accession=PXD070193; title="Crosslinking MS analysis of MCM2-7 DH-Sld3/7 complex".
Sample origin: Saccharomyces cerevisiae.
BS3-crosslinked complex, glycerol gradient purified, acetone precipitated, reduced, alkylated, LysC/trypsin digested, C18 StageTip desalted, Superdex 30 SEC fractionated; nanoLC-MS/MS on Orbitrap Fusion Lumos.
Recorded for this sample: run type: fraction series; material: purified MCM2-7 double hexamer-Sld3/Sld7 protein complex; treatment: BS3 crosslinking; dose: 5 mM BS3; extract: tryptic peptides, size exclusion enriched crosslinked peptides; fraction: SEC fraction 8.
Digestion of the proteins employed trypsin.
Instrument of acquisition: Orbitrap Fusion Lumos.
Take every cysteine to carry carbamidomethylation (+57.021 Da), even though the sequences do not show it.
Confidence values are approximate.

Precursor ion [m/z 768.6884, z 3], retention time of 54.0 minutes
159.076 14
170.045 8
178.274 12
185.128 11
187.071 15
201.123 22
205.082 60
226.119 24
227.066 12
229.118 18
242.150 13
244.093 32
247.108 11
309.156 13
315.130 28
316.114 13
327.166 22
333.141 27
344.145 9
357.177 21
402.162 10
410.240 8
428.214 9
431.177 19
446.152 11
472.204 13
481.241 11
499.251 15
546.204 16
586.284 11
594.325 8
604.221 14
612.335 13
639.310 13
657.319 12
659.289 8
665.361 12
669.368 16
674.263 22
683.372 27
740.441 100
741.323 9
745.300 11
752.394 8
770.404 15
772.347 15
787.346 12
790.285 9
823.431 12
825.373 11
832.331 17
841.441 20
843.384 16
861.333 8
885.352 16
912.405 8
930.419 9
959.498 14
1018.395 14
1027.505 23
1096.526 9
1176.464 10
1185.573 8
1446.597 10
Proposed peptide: LAPQTTASAN[Deamidated]ASAQDSDIDLQDA [0.85]
Chemical formula: C93H150N26O42
Monoisotopic mass: 2303.0401 Da
Precursor mass error: +1.4 ppm
Matched intensity: 46%
Cleavages seen: 10 of 22
Taxon: Saccharomyces cerevisiae
Measured neutral mass: 2303.043 Da
Order not shown by the fragments: L1-A2, P3-Q4, N10-A11, S12-A13, Q14-L20, D22-A23
Explained peaks: 185.128 is b(2), 187.071 is y(2)-H2O, 205.082 is y(2), 309.156 is int. PQT-H2O, 315.130 is y(3)-H2O, 316.114 is y(3)-NH3, 327.166 is int. PQT, 333.141 is y(3), 344.145 is int. DID, 357.177 is int. DLQ, 402.162 is int. SAQD, 410.240 is b(4), 428.214 is y(4)-H2O, 431.177 is int. DSDI, 446.152 is int. QDSD, 472.204 is int. DLQD, 499.251 is int. PQTTA, 586.284 is int. PQTTAS, 594.325 is b(6)-H2O, 612.335 is b(6), 665.361 is b(7)-H2O, 683.372 is b(7), 752.394 is b(8)-H2O, 770.404 is b(8), 823.431 is b(9)-H2O, 841.441 is b(9), 1027.505 is b(11), 1096.526 is b(12)-H2O, 1185.573 is b(13), 1446.597 is y(14)-NH3